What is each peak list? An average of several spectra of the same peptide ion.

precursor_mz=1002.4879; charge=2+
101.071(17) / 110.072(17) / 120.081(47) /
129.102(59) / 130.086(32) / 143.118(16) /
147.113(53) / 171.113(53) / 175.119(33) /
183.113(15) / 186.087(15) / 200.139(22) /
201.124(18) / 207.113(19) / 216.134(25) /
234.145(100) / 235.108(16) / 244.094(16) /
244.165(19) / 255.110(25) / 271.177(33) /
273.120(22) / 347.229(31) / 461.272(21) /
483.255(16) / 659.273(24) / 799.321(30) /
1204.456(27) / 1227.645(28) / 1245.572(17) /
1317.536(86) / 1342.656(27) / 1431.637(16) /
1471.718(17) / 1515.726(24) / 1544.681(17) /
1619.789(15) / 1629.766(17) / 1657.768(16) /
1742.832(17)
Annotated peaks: 147.11 y1 +K, 234.15 y2 +S, 347.23 y3 +L, 461.27 y4 +N, 1342.66 y11, 1471.72 y12 +E, 171.11 b2 +IG, 799.32 b8, 1317.54 b12, 129.10 y1-H2O, 130.09 y1-NH3, 216.13 y2-H2O, 143.12 a2, 200.14 a3, 183.11 internal LS-H2O, 186.09 internal GGA, 201.12 internal LS, 207.11 internal SF-CO, 235.11 internal SF, 244.09 internal QD, 273.12 internal GGAS, 101.07 imm. Q, 120.08 imm. F
Proposed peptide: IGGASFEDFQQDLLNLSK plus a sodium ion in place of a proton (+21.982 Da), site not determined (prob. 99%)
Protein's organism: Escherichia coli

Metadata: The biological source of the sample is Escherichia coli. Fragmentation type: HCD.